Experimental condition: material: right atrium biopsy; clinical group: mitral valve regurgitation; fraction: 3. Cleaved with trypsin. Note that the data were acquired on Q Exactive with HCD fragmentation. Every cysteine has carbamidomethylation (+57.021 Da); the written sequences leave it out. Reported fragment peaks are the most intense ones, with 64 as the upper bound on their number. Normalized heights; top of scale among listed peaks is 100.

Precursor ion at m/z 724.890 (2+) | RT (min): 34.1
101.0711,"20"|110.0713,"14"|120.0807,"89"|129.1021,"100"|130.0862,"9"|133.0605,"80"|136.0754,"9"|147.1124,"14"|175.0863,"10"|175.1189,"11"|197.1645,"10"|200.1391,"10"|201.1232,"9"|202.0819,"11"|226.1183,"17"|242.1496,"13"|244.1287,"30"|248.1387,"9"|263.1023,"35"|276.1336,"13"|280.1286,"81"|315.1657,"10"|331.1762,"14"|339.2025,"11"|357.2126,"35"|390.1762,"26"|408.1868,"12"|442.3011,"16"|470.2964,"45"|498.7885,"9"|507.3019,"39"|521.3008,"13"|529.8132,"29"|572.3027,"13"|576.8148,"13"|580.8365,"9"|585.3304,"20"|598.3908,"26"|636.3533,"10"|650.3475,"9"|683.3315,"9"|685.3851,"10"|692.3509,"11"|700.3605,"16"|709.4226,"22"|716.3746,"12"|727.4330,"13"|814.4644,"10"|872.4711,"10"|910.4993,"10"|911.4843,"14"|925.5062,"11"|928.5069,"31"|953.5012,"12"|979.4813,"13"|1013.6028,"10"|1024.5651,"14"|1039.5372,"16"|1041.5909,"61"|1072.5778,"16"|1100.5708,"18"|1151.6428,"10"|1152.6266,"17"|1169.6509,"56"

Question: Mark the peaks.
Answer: 133.0605 = y1 +N | 280.1286 = y2 +F | 408.1868 = y3 +Q | 979.4813 = y8 | 244.1287 = b2 +KD | 357.2126 = b3 +I | 470.2964 = b4 +L | 598.3908 = b5 +K | 727.4330 = b6 +E | 814.4644 = b7 +S | 928.5069 = b8 +N | 1041.5909 = b9 +I | 521.3008 = b9²⁺ | 1169.6509 = b10 +Q | 585.3304 = b10²⁺ | 263.1023 = y2-NH3 | 390.1762 = y3-H2O | 226.1183 = b2-H2O | 339.2025 = b3-H2O | 709.4226 = b6-H2O | 910.4993 = b8-H2O | 911.4843 = b8-NH3 | 1024.5651 = b9-NH3 | 1151.6428 = b10-H2O | 1152.6266 = b10-NH3 | 576.8148 = b10-NH3²⁺ | 650.3475 = b11-NH3²⁺ | 442.3011 = a4 | 1013.6028 = a9 | 716.3746 = p-NH3²⁺ | 202.0819 = internal SN | 242.1496 = internal IQ | 248.1387 = internal QF-CO | 276.1336 = internal QF | 315.1657 = internal SNI | 101.0711 = immonium Q | 120.0807 = immonium F

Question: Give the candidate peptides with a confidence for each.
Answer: KDILKESNIQFN - 99%

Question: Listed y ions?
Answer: y1, y2, y3 and y8.

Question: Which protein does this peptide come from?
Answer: Small ribosomal subunit protein mS31 (MRPS31, Q92665), residues 384 to 395.

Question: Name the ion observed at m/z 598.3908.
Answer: What appears at m/z 598.3908 is b5, namely the first 5 residues (KDILK), charge 1+.

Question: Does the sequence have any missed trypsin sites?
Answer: 2, located after K1 and K5.